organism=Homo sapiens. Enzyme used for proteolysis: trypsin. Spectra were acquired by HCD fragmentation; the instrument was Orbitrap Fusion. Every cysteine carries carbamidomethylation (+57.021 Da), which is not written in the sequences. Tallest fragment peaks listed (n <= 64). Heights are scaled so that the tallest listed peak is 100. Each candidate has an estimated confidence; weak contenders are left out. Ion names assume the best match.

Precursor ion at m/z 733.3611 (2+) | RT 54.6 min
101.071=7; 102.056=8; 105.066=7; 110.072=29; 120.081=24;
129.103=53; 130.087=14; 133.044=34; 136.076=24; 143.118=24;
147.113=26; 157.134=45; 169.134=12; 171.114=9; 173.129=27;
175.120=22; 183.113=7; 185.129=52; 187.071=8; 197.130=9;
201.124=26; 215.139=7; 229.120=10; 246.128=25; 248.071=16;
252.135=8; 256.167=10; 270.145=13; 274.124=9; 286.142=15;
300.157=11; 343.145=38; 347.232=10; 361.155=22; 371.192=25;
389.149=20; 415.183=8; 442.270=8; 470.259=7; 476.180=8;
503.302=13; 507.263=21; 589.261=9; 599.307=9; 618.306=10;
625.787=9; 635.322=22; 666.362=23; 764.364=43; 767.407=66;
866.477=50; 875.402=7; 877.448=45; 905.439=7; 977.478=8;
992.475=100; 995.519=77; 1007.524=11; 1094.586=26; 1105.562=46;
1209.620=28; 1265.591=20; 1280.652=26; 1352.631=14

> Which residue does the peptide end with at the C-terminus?
Lysine, symbol K.

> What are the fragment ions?
147.113,y1+
347.232,y3+
507.263,y4+
635.322,y5+
764.364,y6+
877.448,y7+
992.475,y8+
1105.562,y9+
1265.591,y10+
1352.631,y11+
201.124,b2+
361.155,b3+
589.261,b5+
129.103,y1-H2O+
130.087,y1-NH3+
183.113,b2-H2O+
343.145,b3-H2O+
173.129,a2+
389.149,internal CLD
476.180,internal SCLD
101.071,Q immonium
102.056,E immonium
133.044,C(cam) immonium

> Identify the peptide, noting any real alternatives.
LSCLDLEQCSLK - 0.99
Looks chimeric with: ALADVEVTYTVQR (2+), giving y1+ 175.120, b2+ 185.129, b3+ 256.167, b4+ 371.192, b5+ 470.259, b6+ 599.307, y5+ 666.362, y6+ 767.407, y7+ 866.477, y8+ 995.519, y9+ 1094.586, y10+ 1209.620, y11+ 1280.652